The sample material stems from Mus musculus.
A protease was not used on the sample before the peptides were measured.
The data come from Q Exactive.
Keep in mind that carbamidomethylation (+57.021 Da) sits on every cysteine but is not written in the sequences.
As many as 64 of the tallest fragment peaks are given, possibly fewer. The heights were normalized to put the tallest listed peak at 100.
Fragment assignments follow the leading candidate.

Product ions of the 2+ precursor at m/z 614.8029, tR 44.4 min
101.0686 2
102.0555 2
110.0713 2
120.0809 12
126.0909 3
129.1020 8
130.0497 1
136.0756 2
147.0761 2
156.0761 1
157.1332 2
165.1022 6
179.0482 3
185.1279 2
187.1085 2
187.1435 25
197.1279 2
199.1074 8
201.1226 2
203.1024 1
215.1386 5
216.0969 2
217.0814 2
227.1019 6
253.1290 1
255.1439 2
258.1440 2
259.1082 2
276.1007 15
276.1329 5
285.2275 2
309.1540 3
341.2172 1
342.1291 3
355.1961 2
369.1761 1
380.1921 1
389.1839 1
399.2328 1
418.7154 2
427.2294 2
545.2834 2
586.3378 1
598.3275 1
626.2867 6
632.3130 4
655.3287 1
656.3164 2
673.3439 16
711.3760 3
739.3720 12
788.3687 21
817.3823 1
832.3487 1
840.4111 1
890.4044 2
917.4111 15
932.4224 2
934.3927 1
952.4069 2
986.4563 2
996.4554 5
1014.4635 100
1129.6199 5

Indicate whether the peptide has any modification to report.
The answer is no.

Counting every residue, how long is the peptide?
The peptide has 10 residues.

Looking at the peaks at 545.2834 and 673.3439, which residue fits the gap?
The gap equals 128.0605 and corresponds to glutamine (Q), which has a residue mass of 128.0586.

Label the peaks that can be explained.
179.05 y1 +C; 276.10 y2 +P; 389.18 y3 +L; 545.28 y4 +R; 673.34 y5 +Q; 788.37 y6 +D; 917.41 y7 +E; 1014.46 y8 +P; 215.14 b2 +TL; 840.41 b7; 656.32 y5-NH3; 996.46 y8-H2O; 197.13 b2-H2O; 187.14 a2; 199.11 PE-CO internal; 227.10 PE internal; 342.13 PED internal; 626.29 PEDQR internal; 739.37 PEDQRL internal; 102.06 Imm-E

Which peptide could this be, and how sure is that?
* TLPEDQRLPC: confident

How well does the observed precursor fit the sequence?
Compared with the calculated m/z (614.8032), the error amounts to -0.4 ppm.

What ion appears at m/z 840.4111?
The peak at m/z 840.4111 is assigned to b7, which represents the first 7 residues (TLPEDQR), charge 1+.

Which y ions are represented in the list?
y1, y2, y3, y4, y5, y6, y7 and y8.

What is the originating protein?
Albumin (Alb, P07724), residues 463 to 472.